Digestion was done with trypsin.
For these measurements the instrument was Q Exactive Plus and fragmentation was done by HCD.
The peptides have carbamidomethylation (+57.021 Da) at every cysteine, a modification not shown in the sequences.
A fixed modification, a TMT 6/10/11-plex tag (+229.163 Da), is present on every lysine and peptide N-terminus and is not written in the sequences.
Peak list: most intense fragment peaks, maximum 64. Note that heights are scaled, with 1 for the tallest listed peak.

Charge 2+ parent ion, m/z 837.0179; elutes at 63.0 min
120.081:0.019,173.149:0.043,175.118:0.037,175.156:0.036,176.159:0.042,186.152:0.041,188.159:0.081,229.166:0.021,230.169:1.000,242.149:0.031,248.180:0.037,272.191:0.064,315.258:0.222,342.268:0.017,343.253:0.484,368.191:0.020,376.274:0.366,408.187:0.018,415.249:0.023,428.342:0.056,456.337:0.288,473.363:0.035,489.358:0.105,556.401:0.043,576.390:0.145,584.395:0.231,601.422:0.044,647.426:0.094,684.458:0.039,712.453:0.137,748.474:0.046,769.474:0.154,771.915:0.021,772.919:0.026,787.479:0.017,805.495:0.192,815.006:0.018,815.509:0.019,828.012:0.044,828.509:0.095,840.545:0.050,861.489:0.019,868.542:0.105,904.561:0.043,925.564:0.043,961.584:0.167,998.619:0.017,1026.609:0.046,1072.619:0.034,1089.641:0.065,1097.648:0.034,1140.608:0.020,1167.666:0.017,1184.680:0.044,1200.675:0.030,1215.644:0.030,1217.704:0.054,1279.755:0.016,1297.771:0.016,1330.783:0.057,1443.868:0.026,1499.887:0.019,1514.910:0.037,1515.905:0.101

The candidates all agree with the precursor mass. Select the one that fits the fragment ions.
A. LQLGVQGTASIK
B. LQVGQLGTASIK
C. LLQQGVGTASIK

LLQQGVGTASIK, candidate C.

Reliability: very strong
Assigned peaks: 376.27 = y1 +K, 489.36 = y2 +I, 576.39 = y3 +S, 647.43 = y4 +A, 748.47 = y5 +T, 805.50 = y6 +G, 904.56 = y7 +V, 961.58 = y8 +G, 1089.64 = y9 +Q, 1217.70 = y10 +Q, 1330.78 = y11 +L, 343.25 = b1 +L, 456.34 = b2 +L, 584.40 = b3 +Q, 712.45 = b4 +Q, 769.47 = b5 +G, 868.54 = b6 +V, 925.56 = b7 +G, 1026.61 = b8 +T, 1097.65 = b9 +A, 1184.68 = b10 +S, 1297.77 = b11 +I, 787.48 = y6-H2O, 1072.62 = y9-NH3, 1200.68 = y10-NH3, 1279.76 = b11-H2O, 315.26 = a1, 428.34 = a2, 556.40 = a3, 684.46 = a4, 840.55 = a6, 998.62 = a8, 828.01 = precursor-H2O++, 828.51 = precursor-NH3++, 242.15 = int. LQ, 230.17 = whole tag